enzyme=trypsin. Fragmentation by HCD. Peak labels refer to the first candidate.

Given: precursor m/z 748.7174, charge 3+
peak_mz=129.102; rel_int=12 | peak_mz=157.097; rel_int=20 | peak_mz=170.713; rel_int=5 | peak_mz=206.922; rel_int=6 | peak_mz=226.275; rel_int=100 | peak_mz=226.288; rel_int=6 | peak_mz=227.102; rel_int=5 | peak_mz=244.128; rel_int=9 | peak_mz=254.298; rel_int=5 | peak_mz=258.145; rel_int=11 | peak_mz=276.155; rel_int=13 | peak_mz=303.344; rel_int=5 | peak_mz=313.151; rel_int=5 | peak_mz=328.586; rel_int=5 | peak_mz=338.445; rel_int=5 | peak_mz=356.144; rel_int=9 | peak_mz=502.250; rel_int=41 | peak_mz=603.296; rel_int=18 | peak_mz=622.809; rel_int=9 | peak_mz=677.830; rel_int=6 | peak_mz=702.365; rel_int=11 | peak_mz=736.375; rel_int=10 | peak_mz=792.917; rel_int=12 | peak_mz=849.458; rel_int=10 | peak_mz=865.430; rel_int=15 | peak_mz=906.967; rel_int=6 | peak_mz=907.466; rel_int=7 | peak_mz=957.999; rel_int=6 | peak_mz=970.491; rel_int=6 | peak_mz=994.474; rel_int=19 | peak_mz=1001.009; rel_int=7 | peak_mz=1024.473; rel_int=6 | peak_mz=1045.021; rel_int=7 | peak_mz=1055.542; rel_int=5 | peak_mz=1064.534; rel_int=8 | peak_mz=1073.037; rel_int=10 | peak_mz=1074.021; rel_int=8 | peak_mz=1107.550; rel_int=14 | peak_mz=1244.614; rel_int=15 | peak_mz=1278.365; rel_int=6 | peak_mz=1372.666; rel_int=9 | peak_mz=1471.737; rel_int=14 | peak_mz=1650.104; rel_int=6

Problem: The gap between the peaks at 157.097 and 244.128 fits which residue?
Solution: A difference of 87.031 is observed; it matches serine (S), residue mass 87.032.

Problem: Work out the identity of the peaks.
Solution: 129.102: a(2), 157.097: b(2), 227.102: int PE, 244.128: b(3), 258.145: y(2)-18, 276.155: y(2), 313.151: b(4)-18, 356.144: int PEE, 502.250: y(4), 603.296: y(5), 622.809: y(10)(2+), 677.830: y(11)-18(2+), 702.365: y(6), 736.375: y(12)(2+), 792.917: y(13)(2+), 849.458: y(14)(2+), 865.430: y(7), 906.967: y(15)(2+), 907.466: y(15)(2+)+i, 994.474: y(8), 1001.009: y(17)(2+), 1064.534: y(19)-17(2+), 1073.037: y(19)(2+), 1107.550: y(9), 1244.614: y(10), 1372.666: y(11), 1471.737: y(12)

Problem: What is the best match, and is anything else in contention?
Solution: {"VGSSTDLIVQHIEYVTPEEK": "confident, 99%"}

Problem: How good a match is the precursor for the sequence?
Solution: The m/z should be 748.7180 in theory, so the error is -0.8 ppm.